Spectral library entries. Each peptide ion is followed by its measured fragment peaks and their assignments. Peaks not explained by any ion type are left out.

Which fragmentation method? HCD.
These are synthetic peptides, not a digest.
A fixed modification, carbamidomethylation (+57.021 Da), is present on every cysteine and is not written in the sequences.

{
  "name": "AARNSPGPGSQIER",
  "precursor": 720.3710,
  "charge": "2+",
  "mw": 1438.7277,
  "peakList": [[112.086, 12, "imm R-NH3"], [115.086, 18, "a2"], [143.081, 15, "b2"], [155.081, 8, "PG internal"], [175.119, 82, "y1"], [282.156, 7, "b3-NH3"], [287.134, 13, "y2-NH3"], [299.183, 24, "b3"], [304.160, 7, "y2"], [393.705, 6, "y7²⁺"], [396.197, 12, "b4-NH3"], [400.219, 9, "y3-NH3"], [404.704, 7, "b9²⁺"], [413.224, 17, "b4"], [439.221, 11, "b10-H2O²⁺"], [448.222, 8, "b10²⁺"], [470.745, 18, "y9²⁺"], [472.263, 17, "a5"], [483.230, 6, "b5-NH3"], [500.256, 24, "b5"], [503.246, 13, "b11-H2O²⁺"], [512.251, 11, "b11²⁺"], [632.326, 6, "y5"], [640.819, 13, "y12-NH3²⁺"], [649.337, 8, "y12²⁺"], [654.334, 23, "b7"], [689.353, 7, "y6"], [711.370, 29, "prec-H2O²⁺"], [711.863, 37, "prec-NH3²⁺"], [786.402, 23, "y7"], [808.395, 9, "b9"], [843.427, 28, "y8"], [877.432, 7, "b10-H2O"], [895.435, 11, "b10"], [923.458, 15, "y9-NH3"], [940.483, 100, "y9"], [995.503, 13, "a11"], [1023.494, 22, "b11"], [1027.515, 30, "y10"], [1124.526, 11, "y11-NH3"], [1141.566, 41, "y11"], [1265.617, 30, "b13"], [1280.619, 8, "y12-NH3"]]
}
Conf.: 99%